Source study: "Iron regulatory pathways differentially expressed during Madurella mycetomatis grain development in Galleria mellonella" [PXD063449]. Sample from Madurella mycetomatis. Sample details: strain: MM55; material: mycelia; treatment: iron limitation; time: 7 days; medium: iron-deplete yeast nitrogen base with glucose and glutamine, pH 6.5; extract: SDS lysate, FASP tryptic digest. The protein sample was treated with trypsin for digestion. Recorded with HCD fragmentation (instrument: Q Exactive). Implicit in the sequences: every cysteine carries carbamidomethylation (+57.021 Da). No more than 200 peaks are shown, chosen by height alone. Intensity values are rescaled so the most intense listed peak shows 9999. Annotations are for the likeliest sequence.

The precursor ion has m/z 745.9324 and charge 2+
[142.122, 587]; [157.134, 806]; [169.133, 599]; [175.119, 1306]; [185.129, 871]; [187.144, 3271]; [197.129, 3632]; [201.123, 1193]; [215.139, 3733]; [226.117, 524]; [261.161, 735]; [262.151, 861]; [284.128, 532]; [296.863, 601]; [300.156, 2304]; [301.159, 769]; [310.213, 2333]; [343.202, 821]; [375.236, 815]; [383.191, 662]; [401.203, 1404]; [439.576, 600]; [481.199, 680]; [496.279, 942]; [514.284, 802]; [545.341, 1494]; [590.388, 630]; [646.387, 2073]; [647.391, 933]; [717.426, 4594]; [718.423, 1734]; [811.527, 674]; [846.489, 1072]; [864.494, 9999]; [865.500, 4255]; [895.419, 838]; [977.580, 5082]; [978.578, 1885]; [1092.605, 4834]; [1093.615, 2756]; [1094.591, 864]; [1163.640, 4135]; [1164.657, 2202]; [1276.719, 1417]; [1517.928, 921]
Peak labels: y1 at 175.119, y2 at 262.151, y3 at 375.236, y5 at 545.341, y6 at 646.387, y7 at 717.426, y8 at 864.494, y9 at 977.580, y10 at 1092.605, y11 at 1163.640, y12 at 1276.719, b2 at 215.139, b5 at 514.284, y8-H2O at 846.489, b2-H2O at 197.129, b3-H2O at 310.213, b5-H2O at 496.279, a2 at 187.144, internal LA-CO at 157.134, internal LA at 185.129, internal IS at 201.123, internal IF at 261.161, internal LAD at 300.156, internal TLAD at 401.203, internal LAD iso1 at 301.159, y6 iso1 at 647.391, y7 iso1 at 718.423, y8 iso1 at 865.500, y9 iso1 at 978.578, y10 iso1 at 1093.615
Leading candidate: ITLADIFATGIISR [99%]
Formula: C68H115N17O20
Precursor error: -0.1 ppm
Matched intensity: 86%
Protein's organism: Madurella mycetomatis